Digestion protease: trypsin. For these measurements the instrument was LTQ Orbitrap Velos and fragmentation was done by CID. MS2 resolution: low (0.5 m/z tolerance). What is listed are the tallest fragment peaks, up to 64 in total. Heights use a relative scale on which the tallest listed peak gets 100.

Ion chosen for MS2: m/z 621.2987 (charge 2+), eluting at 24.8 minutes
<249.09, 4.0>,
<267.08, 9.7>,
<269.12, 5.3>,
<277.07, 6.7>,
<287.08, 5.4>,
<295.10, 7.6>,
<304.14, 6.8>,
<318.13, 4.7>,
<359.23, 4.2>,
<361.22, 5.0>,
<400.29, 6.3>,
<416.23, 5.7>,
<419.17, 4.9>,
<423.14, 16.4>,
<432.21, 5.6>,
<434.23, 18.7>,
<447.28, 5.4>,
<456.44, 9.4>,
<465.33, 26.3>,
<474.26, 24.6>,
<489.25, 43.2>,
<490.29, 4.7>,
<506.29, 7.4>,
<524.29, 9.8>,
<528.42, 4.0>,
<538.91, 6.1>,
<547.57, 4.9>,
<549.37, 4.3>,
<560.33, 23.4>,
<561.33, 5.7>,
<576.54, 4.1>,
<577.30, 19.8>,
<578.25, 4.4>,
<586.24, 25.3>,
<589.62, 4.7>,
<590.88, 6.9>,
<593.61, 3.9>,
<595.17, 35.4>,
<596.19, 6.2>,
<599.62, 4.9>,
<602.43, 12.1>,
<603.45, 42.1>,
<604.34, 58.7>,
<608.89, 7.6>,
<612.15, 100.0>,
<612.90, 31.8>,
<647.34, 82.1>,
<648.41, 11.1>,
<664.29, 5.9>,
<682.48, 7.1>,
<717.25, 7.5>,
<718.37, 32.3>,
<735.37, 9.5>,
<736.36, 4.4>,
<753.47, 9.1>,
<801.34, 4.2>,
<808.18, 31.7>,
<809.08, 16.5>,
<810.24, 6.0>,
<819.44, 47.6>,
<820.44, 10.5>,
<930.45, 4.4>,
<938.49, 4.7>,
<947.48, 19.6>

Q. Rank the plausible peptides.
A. FFQTASAGQER
Est. probability: 99%

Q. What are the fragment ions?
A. a(2) at 267.08; b(2)-H2O at 277.07; y(2)-NH3 at 287.08; b(2) at 295.10; y(2) at 304.14; b(3) at 423.14; y(3) at 432.21; y(9)-H2O 2+ at 465.33; y(9) 2+ at 474.26; y(4) at 489.25; y(4) M+1 at 490.29; b(4)-H2O at 506.29; b(4) at 524.29; y(5) at 560.33; y(5) M+1 at 561.33; b(5)-H2O at 577.30; b(5) at 595.17; b(5) M+1 at 596.19; precursor-H2O 2+ at 612.15; y(6) at 647.34; y(6) M+1 at 648.41; b(6)-H2O at 664.29; b(6) at 682.48; y(7) at 718.37; b(7)-H2O at 735.37; b(7) at 753.47; y(8)-H2O at 801.34; y(8) at 819.44; y(8) M+1 at 820.44; y(9)-NH3 at 930.45; b(9) at 938.49; y(9) at 947.48